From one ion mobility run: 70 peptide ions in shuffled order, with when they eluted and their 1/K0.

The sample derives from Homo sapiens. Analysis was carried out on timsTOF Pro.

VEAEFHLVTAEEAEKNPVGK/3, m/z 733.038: 49.8 min, 1/K0 0.985
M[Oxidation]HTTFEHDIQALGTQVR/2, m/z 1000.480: 48.4 min, 1/K0 1.190
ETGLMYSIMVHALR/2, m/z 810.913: 78.4 min, 1/K0 1.134
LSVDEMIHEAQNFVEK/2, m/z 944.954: 89.6 min, 1/K0 1.162
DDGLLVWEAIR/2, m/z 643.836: 85.8 min, 1/K0 0.953
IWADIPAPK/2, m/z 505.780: 54.3 min, 1/K0 0.842
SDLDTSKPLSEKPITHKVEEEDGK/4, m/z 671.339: 32.2 min, 1/K0 0.915
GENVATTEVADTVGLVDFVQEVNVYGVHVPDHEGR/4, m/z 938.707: 99.2 min, 1/K0 1.087
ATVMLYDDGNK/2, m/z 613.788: 39.2 min, 1/K0 0.925
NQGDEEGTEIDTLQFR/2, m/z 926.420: 57.0 min, 1/K0 1.102
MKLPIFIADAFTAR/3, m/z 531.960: 87.1 min, 1/K0 0.815
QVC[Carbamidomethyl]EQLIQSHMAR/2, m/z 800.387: 38.0 min, 1/K0 1.081
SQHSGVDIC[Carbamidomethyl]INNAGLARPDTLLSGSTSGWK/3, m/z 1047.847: 70.5 min, 1/K0 1.107
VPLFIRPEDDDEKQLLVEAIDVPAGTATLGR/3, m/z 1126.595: 90.9 min, 1/K0 1.147
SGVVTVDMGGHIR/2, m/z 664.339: 40.6 min, 1/K0 1.005
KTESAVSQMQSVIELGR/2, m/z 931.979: 60.9 min, 1/K0 1.133
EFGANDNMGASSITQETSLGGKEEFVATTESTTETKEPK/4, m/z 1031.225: 61.8 min, 1/K0 1.152
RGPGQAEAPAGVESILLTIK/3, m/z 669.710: 74.9 min, 1/K0 0.973
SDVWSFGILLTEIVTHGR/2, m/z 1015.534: 108.9 min, 1/K0 1.293
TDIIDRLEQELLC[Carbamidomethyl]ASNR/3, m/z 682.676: 98.1 min, 1/K0 0.862
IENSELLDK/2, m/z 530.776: 33.1 min, 1/K0 0.874
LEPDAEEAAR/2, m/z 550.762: 25.5 min, 1/K0 0.865
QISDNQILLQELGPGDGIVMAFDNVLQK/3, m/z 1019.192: 108.2 min, 1/K0 1.077
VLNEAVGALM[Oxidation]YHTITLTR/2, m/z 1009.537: 66.8 min, 1/K0 1.301
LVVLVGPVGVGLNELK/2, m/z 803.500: 89.1 min, 1/K0 1.102
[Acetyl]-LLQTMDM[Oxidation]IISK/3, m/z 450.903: 59.8 min, 1/K0 0.817
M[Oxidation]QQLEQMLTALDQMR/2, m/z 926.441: 86.5 min, 1/K0 1.133
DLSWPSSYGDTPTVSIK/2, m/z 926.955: 73.6 min, 1/K0 1.132
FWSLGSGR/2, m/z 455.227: 48.1 min, 1/K0 0.798
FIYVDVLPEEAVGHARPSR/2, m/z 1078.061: 82.7 min, 1/K0 1.231
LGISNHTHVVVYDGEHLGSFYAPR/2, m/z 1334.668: 56.4 min, 1/K0 1.357
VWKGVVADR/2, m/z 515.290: 37.8 min, 1/K0 0.863
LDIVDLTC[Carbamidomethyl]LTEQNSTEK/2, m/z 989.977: 79.8 min, 1/K0 1.179
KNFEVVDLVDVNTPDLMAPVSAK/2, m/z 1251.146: 87.5 min, 1/K0 1.329
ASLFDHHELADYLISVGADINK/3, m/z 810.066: 89.3 min, 1/K0 0.965
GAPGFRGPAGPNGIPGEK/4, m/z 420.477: 43.5 min, 1/K0 0.774
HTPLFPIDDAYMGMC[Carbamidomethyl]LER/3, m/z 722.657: 82.3 min, 1/K0 0.898
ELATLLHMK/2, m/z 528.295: 49.2 min, 1/K0 0.907
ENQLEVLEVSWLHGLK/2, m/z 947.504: 90.1 min, 1/K0 1.207
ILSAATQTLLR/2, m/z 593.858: 54.1 min, 1/K0 0.930
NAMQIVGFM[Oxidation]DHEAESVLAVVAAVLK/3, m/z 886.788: 110.0 min, 1/K0 1.111
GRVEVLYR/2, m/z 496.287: 26.1 min, 1/K0 0.854
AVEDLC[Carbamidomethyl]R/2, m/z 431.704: 3.6 min, 1/K0 0.757
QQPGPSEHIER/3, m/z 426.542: 18.5 min, 1/K0 0.773
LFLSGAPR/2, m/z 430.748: 39.5 min, 1/K0 0.798
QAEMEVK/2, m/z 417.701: 14.7 min, 1/K0 0.780
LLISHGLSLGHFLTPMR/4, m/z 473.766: 73.2 min, 1/K0 0.851
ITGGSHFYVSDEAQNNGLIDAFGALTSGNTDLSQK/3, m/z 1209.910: 87.7 min, 1/K0 1.149
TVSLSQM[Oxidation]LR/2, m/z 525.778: 48.6 min, 1/K0 0.860
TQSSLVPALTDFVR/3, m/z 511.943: 82.6 min, 1/K0 0.851
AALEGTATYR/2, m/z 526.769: 27.4 min, 1/K0 0.868
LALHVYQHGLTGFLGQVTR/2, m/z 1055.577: 67.7 min, 1/K0 1.272
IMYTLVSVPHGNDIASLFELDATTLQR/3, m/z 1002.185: 102.2 min, 1/K0 1.097
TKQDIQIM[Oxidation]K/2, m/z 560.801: 16.9 min, 1/K0 0.879
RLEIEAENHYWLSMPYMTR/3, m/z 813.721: 72.7 min, 1/K0 0.956
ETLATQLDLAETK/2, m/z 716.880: 55.5 min, 1/K0 1.032
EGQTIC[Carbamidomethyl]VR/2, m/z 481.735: 23.0 min, 1/K0 0.820
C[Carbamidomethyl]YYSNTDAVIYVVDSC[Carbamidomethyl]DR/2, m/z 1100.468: 68.7 min, 1/K0 1.227
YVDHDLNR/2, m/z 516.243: 16.6 min, 1/K0 0.861
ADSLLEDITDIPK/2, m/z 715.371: 82.1 min, 1/K0 1.041
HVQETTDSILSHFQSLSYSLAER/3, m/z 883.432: 80.2 min, 1/K0 1.018
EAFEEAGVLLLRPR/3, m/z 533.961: 68.0 min, 1/K0 0.875
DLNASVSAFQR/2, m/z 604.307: 49.3 min, 1/K0 0.915
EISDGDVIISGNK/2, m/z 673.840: 43.4 min, 1/K0 0.947
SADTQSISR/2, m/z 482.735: 11.9 min, 1/K0 0.795
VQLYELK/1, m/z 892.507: 51.8 min, 1/K0 1.134
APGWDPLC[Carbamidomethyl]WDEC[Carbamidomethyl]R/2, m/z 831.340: 77.1 min, 1/K0 1.050
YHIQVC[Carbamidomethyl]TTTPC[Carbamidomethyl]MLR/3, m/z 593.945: 51.2 min, 1/K0 0.855
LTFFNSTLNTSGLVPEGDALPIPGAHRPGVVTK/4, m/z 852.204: 85.9 min, 1/K0 1.068
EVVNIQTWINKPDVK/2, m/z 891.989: 62.7 min, 1/K0 1.152